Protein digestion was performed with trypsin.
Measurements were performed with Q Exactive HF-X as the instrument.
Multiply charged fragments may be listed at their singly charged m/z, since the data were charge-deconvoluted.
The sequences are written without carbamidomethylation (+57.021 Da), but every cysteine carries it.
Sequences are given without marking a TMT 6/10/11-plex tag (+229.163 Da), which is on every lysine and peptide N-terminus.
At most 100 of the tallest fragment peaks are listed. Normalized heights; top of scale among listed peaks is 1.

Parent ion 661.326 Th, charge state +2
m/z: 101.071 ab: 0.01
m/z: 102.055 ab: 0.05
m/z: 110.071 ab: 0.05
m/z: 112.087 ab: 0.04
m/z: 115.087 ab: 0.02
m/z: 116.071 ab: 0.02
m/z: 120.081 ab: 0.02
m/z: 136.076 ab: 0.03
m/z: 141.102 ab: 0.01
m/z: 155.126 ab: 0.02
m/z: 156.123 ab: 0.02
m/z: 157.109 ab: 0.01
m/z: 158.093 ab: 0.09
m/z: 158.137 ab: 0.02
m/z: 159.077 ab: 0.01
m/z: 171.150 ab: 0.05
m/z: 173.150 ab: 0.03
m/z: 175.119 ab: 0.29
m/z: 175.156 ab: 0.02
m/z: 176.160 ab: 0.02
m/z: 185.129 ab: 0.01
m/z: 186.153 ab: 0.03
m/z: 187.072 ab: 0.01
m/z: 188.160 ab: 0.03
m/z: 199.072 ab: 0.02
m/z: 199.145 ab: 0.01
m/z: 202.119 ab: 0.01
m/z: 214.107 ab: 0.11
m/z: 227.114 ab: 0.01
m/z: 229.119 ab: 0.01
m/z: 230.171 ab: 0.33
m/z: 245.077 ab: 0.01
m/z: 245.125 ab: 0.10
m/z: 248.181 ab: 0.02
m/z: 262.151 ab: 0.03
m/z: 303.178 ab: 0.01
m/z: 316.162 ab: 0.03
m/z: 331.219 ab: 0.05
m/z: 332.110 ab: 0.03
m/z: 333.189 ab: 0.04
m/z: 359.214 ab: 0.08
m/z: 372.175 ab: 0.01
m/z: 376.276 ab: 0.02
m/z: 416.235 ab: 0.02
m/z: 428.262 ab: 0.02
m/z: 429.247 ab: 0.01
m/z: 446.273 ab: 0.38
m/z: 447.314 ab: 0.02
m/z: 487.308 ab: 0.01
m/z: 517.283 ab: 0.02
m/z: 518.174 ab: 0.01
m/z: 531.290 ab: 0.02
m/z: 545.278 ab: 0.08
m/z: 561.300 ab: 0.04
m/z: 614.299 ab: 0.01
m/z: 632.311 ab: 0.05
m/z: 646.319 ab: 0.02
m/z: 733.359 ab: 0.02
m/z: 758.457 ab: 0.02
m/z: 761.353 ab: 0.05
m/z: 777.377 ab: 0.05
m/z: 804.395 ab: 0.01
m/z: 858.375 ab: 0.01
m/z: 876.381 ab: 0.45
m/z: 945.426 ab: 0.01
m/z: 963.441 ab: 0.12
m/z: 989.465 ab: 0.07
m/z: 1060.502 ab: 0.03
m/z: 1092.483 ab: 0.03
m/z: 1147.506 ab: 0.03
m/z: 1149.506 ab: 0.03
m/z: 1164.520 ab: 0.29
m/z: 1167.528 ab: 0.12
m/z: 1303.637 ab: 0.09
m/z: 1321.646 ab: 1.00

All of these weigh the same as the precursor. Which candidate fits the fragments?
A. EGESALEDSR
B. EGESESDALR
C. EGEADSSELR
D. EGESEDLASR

D, peptide EGESEDLASR. For the b and y ions, the match counts are 9 for A, 9 for B, 6 for C and 15 for D.

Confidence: 0.99
Labelled peaks: 175.119 y1, 262.151 y2, 333.189 y3, 446.273 y4, 561.300 y5, 777.377 y7, 963.441 y9, 359.214 b1, 416.235 b2, 545.278 b3, 632.311 b4, 761.353 b5, 876.381 b6, 989.465 b7, 1060.502 b8, 157.109 y1-H2O, 158.093 y1-NH3, 245.125 y2-NH3, 316.162 y3-NH3, 428.262 y4-H2O, 429.247 y4-NH3, 945.426 y9-H2O, 614.299 b4-H2O, 858.375 b6-H2O, 331.219 a1, 517.283 a3, 733.359 a5, 1321.646 precursor, 159.077 internal AS, 185.129 internal LA, 187.072 internal GE, 229.119 internal DL, 245.077 internal ED, 332.110 internal SED, 102.055 imm(E), 112.087 imm(R-NH3), 230.171 tag ion